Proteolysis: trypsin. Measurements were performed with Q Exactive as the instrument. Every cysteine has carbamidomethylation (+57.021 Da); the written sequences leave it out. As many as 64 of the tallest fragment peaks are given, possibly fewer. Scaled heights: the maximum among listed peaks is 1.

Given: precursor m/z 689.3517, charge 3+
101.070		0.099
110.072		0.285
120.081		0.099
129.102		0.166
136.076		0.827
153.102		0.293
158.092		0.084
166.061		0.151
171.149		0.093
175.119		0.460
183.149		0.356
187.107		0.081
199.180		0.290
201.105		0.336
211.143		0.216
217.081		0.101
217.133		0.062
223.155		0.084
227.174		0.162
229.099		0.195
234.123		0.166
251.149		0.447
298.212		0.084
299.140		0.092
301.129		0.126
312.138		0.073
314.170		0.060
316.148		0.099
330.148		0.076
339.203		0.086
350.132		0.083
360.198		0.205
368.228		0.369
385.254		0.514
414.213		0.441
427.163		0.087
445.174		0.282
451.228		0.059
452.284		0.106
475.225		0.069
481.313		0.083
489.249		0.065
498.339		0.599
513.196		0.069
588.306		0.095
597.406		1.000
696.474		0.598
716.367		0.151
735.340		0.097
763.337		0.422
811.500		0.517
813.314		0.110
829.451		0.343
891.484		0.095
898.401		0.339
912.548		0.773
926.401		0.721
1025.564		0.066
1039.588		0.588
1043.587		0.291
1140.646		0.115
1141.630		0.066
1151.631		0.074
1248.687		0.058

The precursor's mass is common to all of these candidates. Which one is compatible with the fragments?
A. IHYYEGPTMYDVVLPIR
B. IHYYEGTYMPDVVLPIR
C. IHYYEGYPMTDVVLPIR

C, which is IHYYEGYPMTDVVLPIR. Matches among the b and y ions: 9 for A, 10 for B and 13 for C.

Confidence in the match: confident
Assignments: immonium H at 110.072, immonium Y at 136.076, y1-NH3 at 158.092, y1 at 175.119, internal LP-CO at 183.149, internal PM-CO at 201.105, internal LP at 211.143, internal TD at 217.081, a2 at 223.155, internal PM at 229.099, b2 at 251.149, internal HY at 301.129, internal PMT-H2O at 312.138, internal DVV at 314.170, internal TDV at 316.148, internal PMT at 330.148, internal YEG at 350.132, y3-NH3 at 368.228, y3 at 385.254, b3 at 414.213, internal PMTD at 445.174, y4-NH3 at 481.313, y4 at 498.339, internal YYEG at 513.196, y5 at 597.406, y6 at 696.474, a6 at 735.340, b6 at 763.337, y7 at 811.500, a7 at 898.401, y8 at 912.548, b7 at 926.401, y9 at 1043.587, y10 at 1140.646
Further peaks fit a co-eluting peptide: IIAATIENAQPILQIDNAR, charge 3, m/z 688.72; its peaks: b2 at 227.174, b3 at 298.212, y3 at 360.198, y4 at 475.225, y5 at 588.306, y6 at 716.367, y7 at 829.451, b10 at 1025.564, y9 at 1039.588